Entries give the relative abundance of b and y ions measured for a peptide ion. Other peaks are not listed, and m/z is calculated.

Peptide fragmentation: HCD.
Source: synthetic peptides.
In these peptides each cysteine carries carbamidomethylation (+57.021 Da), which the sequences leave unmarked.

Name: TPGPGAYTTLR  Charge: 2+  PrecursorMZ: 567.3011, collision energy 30
175.119 78 <y1>
199.108 240 <b2>
256.129 114 <b3>
288.203 15 <y2>
353.182 6 <b4>
389.251 31 <y3>
410.203 5 <b5>
439.740 717 <y8++>
468.251 300 <y9++>
481.241 8 <b6>
490.298 161 <y4>
516.777 999 <y10++>
644.304 14 <b7>
653.362 348 <y5>
724.399 145 <y6>
745.352 6 <b8>
781.420 339 <y7>
878.473 378 <y8>
935.495 788 <y9>
959.483 6 <b10>
1032.547 38 <y10>

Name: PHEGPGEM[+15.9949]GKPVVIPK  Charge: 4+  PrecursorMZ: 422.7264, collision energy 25
122.586 5 <y2++>
147.113 94 <y1>
179.128 21 <y3++>
182.584 11 <b3++>
211.095 114 <b4++>
228.663 20 <y4++>
235.119 318 <b2>
244.166 999 <y2>
259.622 72 <b5++>
288.132 214 <b6++>
326.723 174 <y6++>
328.869 47 <y9+++>
346.155 25 <b10+++>
352.654 216 <b7++>
357.250 233 <y3>
364.162 56 <b3>
371.883 42 <y10+++>
378.506 16 <b11+++>
390.771 10 <y7++>
411.529 13 <b12+++>
419.281 160 <y8++>
421.183 680 <b4>
423.241 559 <y12+++>
426.171 111 <b8++>
442.248 38 <y13+++>
454.682 10 <b9++>
456.318 140 <y4>
492.799 580 <y9++>
518.236 11 <b5>
518.729 86 <b10++>
530.948 26 <y15+++>
555.386 26 <y5>
557.320 149 <y10++>
567.256 48 <b11++>
575.257 283 <b6>
585.831 526 <y11++>
616.790 295 <b12++>
634.358 92 <y12++>
652.439 273 <y6>
666.324 336 <b13++>
704.300 111 <b7>
722.866 11 <b14++>
837.556 24 <y8>
851.335 14 <b8>
1036.452 9 <b10>

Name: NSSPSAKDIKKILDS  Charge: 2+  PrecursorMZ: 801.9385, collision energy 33
106.050 42 <y1>
202.082 999 <b2>
221.077 86 <y2>
289.114 198 <b3>
575.340 287 <y5>
578.820 204 <b11++>
635.362 605 <b12++>
657.885 885 <y12++>
691.904 669 <b13++>
701.401 370 <y13++>
703.435 110 <y6>
744.917 119 <y14++>
749.417 658 <b14++>
787.358 172 <b8>
816.519 170 <y7>
900.442 202 <b9>
931.546 106 <y8>
1028.537 173 <b10>
1059.641 95 <y9>
1156.632 93 <b11>
1269.716 82 <b12>
1314.763 357 <y12>

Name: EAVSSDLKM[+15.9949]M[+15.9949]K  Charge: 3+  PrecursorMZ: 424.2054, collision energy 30
147.113 58 <y1>
201.087 33 <b2>
285.143 18 <y4++>
294.148 16 <y2>
341.685 191 <y5++>
399.198 81 <y6++>
415.716 54 <b8++>
441.184 66 <y3>
442.714 209 <y7++>
486.230 999 <y8++>
535.765 192 <y9++>
569.279 81 <y4>
571.283 44 <y10++>
682.363 49 <y5>
797.390 50 <y6>
884.422 27 <y7>
971.454 33 <y8>

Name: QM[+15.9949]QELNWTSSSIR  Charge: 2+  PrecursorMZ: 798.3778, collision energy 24
175.119 139 <y1>
276.101 320 <b2>
288.203 68 <y2>
375.235 158 <y3>
404.160 61 <b3>
462.267 196 <y4>
475.738 8 <y8++>
532.280 14 <y9++>
533.202 93 <b4>
549.299 517 <y5>
646.286 93 <b5>
650.347 930 <y6>
660.831 74 <y11++>
734.348 77 <y12++>
760.329 68 <b6>
836.426 708 <y7>
946.409 40 <b7>
950.469 999 <y8>
1063.553 527 <y9>
1192.596 270 <y10>
1221.521 10 <b10>
1320.654 434 <y11>
1421.637 10 <b12>
1467.690 8 <y12>

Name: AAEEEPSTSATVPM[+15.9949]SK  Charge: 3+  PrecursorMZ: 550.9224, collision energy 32
143.081 315 <b2>
147.113 29 <y1>
234.145 29 <y2>
239.620 34 <y4++>
272.124 59 <b3>
289.154 22 <y5++>
381.180 27 <y3>
401.167 32 <b4>
478.233 999 <y4>
530.209 75 <b5>
561.279 44 <y11++>
577.301 130 <y5>
627.262 11 <b6>
678.349 192 <y6>
749.386 91 <y7>
836.418 103 <y8>
902.374 18 <b9>
1121.551 45 <y11>